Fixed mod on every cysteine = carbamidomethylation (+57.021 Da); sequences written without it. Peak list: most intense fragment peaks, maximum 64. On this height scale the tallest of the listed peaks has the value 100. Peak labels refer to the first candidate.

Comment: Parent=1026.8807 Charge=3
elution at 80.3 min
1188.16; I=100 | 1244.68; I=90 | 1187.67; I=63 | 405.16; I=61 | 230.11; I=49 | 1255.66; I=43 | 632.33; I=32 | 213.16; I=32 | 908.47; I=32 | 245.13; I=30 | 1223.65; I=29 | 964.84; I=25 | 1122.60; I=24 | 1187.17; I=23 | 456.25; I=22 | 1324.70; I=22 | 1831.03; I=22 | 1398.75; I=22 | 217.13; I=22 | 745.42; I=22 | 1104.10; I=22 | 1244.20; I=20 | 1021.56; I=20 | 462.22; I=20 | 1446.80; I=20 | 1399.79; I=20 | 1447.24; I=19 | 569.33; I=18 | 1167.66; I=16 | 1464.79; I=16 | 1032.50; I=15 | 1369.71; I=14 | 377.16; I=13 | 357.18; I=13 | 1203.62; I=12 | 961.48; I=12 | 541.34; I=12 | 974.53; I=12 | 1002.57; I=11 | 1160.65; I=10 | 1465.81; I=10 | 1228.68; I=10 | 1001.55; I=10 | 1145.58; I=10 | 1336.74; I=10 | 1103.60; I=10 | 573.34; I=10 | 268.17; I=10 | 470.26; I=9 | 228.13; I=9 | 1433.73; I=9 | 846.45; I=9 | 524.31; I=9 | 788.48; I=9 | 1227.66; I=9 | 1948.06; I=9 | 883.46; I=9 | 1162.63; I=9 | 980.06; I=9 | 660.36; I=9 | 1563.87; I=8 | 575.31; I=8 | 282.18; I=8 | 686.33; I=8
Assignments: b(2) (213.16); internal-VGA (228.13); internal-PGI (268.17); internal-LEN (357.18); b(4) (456.25); y(4) (462.22); internal-LENI (470.26); b(5) (569.33); y(5) (575.31); y(6) (632.33); y(12)-NH3++ (660.36); y(7) (745.42); y(8) (908.47); y(19)++ (980.06); y(9) (1021.56); y(10) (1122.60); y(22)++ (1162.63); y(11) (1223.65); y(24)++ (1255.66); y(12) (1336.74); y(27)++ (1433.73); y(14)-H2O (1446.80); y(14) (1464.79); y(15) (1563.87); y(18) (1831.03)
Potential peptides:
- VLENIGEDSYKPGIVGALTTLYLGIGEEK: near certain, 99%
Modifications: none
Calculated mass: 3077.6172 Da
Precursor mass error: +1.0 ppm
Matched intensity: 35%
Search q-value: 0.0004
Source protein: Signal recognition particle subunit SRP72 (PSYICH_LOCUS4512, A0A9P0CRX6)
Neutral mass: 3077.620 Da
Stretches of unproven order: V1-L2, E3-N4, G6-E7, D8-Y10, P12-I14, G16-A17, G26-K29

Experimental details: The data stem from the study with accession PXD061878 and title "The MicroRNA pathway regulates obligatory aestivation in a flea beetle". Source organism: Psylliodes chrysocephalus. Protein digestion was performed with trypsin. The mass spectrometer used was Q Exactive, with HCD as the fragmentation method.